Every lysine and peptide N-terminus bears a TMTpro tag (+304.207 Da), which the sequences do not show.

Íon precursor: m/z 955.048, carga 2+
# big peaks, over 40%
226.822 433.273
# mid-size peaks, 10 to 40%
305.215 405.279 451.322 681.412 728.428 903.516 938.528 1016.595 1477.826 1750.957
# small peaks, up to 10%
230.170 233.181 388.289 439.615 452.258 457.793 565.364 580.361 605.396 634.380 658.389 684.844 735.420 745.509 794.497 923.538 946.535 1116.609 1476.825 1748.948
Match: QPGANTLELTEK (high, 99%)
Mods: only the fixed ones
Theoretical neutral mass: 1908.0813 Da
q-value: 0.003
Taxon: Bdellovibrio bacteriovorus
Precursor neutral mass: 1908.081 Da
Fragment matches: 451.322 = y1 +K | 580.361 = y2 +E | 681.412 = y3 +T | 794.497 = y4 +L | 923.538 = y5 +E | 1476.825 = y11 | 433.273 = b1 +Q | 658.389 = b4 +PGA | 405.279 = a1 | 946.535 = parent-NH3(2+) | 305.215 = cleaved tag

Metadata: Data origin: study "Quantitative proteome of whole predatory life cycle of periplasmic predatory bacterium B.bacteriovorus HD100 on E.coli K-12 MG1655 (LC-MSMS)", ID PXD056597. The specimen is from Bdellovibrio bacteriovorus HD100. Sample conditions: strain: HD100 and K-12 MG1655; material: cell pellet; genotype: wild type; medium: Ca/HEPES buffer. The peptides result from digestion with trypsin. What were the spectra measured on? Orbitrap Fusion Lumos.